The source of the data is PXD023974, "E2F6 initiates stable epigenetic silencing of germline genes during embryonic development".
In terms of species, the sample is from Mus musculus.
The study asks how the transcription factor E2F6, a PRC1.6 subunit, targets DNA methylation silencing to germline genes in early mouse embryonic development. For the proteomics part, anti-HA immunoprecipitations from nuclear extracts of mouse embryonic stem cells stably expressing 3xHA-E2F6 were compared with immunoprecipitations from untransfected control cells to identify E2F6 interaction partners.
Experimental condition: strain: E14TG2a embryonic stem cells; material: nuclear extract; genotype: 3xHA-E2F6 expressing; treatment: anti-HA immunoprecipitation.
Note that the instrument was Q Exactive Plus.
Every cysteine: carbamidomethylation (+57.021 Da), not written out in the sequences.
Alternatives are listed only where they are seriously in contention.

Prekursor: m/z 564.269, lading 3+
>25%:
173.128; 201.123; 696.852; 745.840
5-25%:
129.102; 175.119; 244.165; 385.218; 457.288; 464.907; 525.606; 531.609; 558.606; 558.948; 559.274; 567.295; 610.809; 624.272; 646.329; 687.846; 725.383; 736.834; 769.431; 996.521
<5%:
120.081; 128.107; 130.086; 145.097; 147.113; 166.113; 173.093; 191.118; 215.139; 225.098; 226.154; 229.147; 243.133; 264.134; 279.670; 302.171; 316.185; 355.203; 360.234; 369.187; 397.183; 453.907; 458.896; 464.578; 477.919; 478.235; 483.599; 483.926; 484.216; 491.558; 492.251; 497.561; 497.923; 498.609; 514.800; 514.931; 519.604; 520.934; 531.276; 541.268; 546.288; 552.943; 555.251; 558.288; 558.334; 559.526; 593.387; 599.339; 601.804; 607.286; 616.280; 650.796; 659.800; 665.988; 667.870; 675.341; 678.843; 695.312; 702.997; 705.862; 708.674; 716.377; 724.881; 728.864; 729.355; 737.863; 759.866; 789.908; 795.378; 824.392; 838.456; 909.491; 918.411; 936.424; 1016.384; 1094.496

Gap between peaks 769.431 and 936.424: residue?
The interval measures 166.993 and matches serine (S) with phosphorylation, residue mass 166.998.

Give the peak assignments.
175.119 y1 +R | 360.234 y3 +GK | 457.288 y4 +P | 229.147 y4++ | 558.334 y5 +T | 279.670 y5++ | 769.431 y7 +PN | 385.218 y7++ | 936.424 y8 +S[Phospho] | 1094.496 y10 +SA | 616.280 y11++ +H | 659.800 y12++ +S | 695.312 y13++ +A | 745.840 y14++ +T | 497.561 y14+++ | 795.378 y15++ +V | 201.123 b2 +TV | 302.171 b3 +T | 838.456 y8-H3PO4 | 918.411 y8-H2O | 909.491 y9-H3PO4 | 996.521 y10-H3PO4 | 567.295 y11-H3PO4++ | 610.809 y12-H3PO4++ | 650.796 y12-H2O++ | 646.329 y13-H3PO4++ | 696.852 y14-H3PO4++ | 736.834 y14-H2O++ | 824.392 b9-H3PO4 | 173.128 a2 | 531.609 p-H3PO4+++ | 145.097 internal TA-CO | 173.093 internal TA | 225.098 internal SH | 397.183 internal TASH

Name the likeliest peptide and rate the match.
TVTASHSAS[Phospho]PNTPGKR - very strong, 98%